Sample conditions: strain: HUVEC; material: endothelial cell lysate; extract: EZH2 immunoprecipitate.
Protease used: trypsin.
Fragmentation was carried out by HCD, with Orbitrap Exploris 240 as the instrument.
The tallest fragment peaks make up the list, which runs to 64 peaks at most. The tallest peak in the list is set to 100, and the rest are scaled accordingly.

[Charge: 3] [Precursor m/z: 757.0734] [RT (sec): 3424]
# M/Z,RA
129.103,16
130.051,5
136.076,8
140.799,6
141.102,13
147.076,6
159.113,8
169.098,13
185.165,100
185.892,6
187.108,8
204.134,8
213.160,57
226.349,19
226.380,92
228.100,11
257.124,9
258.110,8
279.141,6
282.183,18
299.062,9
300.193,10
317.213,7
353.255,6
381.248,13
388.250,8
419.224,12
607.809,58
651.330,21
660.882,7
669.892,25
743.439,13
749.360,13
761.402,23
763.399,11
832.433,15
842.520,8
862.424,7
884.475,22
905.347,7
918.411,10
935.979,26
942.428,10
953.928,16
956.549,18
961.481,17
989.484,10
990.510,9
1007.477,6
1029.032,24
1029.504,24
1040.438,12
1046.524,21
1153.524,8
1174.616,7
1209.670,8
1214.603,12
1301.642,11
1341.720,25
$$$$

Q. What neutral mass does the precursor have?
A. 2268.198 Da, i.e. (m/z − 1.00728) × 3.

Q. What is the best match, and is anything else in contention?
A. {"VLSVCPSNKPAIVEAGGMQALGK": "almost certain, 99%"}

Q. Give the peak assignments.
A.
y1-H2O+	129.103
internal PA-CO	141.102
y3++	159.113
internal PA	169.098
a2+	185.165
y2-NH3+	187.108
y2+	204.134
b2+	213.160
internal EAG	258.110
b3-H2O+	282.183
b3+	300.193
y3+	317.213
b4-H2O+	381.248
y4+	388.250
y8+	761.402
y9+	832.433
y18++	884.475
y19++	935.979
y10+	961.481
y21++	1029.032
b12+	1209.670
y14+	1341.720

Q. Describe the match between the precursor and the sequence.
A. Theory gives m/z 757.0729; the error is then +0.6 ppm.